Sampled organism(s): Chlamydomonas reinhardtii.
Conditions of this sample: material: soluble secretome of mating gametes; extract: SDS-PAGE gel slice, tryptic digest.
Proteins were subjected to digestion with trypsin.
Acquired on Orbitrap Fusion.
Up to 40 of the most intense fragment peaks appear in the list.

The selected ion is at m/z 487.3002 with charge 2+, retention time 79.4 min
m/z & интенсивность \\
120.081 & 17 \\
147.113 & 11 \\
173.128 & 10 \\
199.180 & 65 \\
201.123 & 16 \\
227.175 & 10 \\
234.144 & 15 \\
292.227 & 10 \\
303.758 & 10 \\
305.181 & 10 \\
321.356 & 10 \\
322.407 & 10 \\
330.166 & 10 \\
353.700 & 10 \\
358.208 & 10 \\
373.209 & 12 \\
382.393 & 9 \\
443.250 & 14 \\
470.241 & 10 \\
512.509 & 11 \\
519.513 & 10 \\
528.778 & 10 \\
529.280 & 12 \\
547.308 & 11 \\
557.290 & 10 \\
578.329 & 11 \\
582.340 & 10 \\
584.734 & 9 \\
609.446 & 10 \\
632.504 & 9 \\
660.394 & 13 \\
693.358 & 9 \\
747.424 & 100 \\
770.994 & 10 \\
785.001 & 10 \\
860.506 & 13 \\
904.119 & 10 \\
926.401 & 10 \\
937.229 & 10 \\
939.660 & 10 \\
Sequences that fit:
1. LISLELASK - 99%
Modified residues: none | Formula: C44H80N10O14 | Calculated monoisotopic mass: 972.5855 Da | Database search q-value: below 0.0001 | Source protein: Protein arginine N-methyltransferase 2 (CHLRE_01g050050v5, A0A2K3E803) | Residues: 351-359 | Neutral mass: 972.586 Da | Stretches of unproven order: E5-L6
Peak assignments:
147.113	y1
234.144	y2
305.181	y3
547.308	y5
660.394	y6
747.424	y7
860.506	y8
227.175	b2
201.123	y4-NH3(2+)
199.180	a2
330.166	int. SLE
443.250	int. ISLE